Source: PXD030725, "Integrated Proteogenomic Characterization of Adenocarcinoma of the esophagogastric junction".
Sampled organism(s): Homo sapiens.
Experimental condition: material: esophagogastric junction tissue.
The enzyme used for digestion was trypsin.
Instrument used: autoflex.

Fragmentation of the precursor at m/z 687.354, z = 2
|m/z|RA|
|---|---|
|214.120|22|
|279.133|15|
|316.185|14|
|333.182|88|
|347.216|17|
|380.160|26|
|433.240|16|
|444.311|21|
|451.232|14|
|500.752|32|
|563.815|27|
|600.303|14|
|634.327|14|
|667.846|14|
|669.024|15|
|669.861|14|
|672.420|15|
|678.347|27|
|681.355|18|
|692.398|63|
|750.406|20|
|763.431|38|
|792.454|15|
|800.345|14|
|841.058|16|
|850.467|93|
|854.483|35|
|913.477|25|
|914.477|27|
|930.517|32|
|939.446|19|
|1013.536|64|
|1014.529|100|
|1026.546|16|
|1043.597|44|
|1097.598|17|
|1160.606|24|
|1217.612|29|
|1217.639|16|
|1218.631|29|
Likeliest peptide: GVGFYSAFLVADK
ID confidence: high, 99%
Close rivals: none
Modifications: none; Calculated monoisotopic mass: 1372.7027 Da; Matched intensity: 40%; Bonds covered: 7 of 12; Species: Homo sapiens; Specificity: one end was not made by the enzyme; Residues whose order the peaks leave open: G1-V2, F8-V10, A11-K13
Explained peaks: 850.467 = y8 | 333.182 = y3 | 1013.536 = y9 | 692.398 = y6 | 763.431 = y7 | 1217.612 = y11 | 678.347 = precursor-H2O(2+) | 1160.606 = y10 | 214.120 = b3 | 600.303 = y11-H2O(2+)